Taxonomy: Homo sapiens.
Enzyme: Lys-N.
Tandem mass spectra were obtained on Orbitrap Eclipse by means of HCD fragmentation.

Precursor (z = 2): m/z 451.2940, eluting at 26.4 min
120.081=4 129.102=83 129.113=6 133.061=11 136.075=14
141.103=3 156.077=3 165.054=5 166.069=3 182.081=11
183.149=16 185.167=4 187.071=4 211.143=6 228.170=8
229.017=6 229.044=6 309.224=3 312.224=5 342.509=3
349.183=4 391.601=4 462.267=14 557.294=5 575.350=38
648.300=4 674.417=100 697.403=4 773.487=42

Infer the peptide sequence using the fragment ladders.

Precursor record: m/z 451.2940 | charge 2+ | neutral mass 900.573 Da.

From the C-terminus, the y series, with water plus one proton (19.018) as its origin:
y? 349.183: +330.165 = a gap that this step does not resolve
y? 462.267: +113.084 = L/I
y? 575.350: +113.083 = L/I
y? 674.417: +99.067 = V
y? 773.487: +99.070 = V
From the last y ion to the whole peptide (MH+): 128.09 = K

That gives KVVLL[330.165 Da]; these steps do not settle the rest. L is written for L/I.

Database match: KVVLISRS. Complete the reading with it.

- SRS: calculated 330.165, observed 330.165
Calculated mass 900.576 Da; observed 900.573 Da.

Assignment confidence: near certain, 99%
Ions assigned: 674.417 [y6]; 773.487 [y7]; 575.350 [y5]; 462.267 [y4]; 228.170 [b2]; 211.143 [b2-NH3]; 129.113 [imm R]; 349.183 [y3]